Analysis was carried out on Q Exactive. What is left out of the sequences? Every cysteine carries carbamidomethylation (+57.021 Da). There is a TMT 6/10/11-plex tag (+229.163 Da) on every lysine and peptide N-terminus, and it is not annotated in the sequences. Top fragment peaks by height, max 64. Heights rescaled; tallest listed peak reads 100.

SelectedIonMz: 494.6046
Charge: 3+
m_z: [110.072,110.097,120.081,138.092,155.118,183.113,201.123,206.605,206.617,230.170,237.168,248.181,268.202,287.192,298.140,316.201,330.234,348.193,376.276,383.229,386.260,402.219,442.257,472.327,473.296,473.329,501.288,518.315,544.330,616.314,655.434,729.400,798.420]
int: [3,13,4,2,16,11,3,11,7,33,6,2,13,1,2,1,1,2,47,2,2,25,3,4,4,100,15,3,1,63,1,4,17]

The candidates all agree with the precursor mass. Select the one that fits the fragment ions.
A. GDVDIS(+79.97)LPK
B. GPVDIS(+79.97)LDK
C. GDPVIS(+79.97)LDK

(A)
A count of matched b and y ions gives 8 for A, 2 for B and 3 for C.

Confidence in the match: near certain
Explained peaks:
cleaved tag: 230.170
y2++: 237.168
b1: 287.192
y1: 376.276
b2: 402.219
a3: 473.296
y2: 473.329
b3: 501.288
b4: 616.314
y4-H3PO4: 655.434
b5: 729.400
b6-H3PO4: 798.420